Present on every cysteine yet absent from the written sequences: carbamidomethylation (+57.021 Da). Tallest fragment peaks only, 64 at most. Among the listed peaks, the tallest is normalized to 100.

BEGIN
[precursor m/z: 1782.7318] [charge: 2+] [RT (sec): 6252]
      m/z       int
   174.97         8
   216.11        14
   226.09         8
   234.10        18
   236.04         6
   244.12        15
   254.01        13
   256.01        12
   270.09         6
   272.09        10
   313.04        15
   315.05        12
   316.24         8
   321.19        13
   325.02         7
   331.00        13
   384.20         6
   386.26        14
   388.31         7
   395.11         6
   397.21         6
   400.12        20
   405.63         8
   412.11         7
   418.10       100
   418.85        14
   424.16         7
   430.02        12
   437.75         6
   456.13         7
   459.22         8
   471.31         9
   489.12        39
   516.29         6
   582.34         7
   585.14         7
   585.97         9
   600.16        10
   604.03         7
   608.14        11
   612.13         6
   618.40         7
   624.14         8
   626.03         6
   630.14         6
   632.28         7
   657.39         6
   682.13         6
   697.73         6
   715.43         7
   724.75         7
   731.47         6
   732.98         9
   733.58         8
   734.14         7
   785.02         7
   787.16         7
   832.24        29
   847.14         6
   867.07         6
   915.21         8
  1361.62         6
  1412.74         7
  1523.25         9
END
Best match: VSSSSVGASGNETDEYDCESEEGGEAVVDEAPSSK (confidence 60%)
Assignments:
418.10 y4
489.12 y5
832.24 y8
400.12 y4-H2O
234.10 y2
216.11 y2-H2O
321.19 y3
256.01 b3-H2O
430.02 b5-H2O
600.16 y6-H2O
732.98 y7
585.97 b7-H2O
915.21 b11-H2O
604.03 b7
618.40 y6
657.39 b8-H2O

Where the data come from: The sample was sourced from Arabidopsis thaliana. Conditions of this sample: material: inflorescence. The peptides result from digestion with trypsin. The instrument was Orbitrap Fusion, and the fragmentation method was HCD. MS2 resolution: low (0.5 m/z tolerance).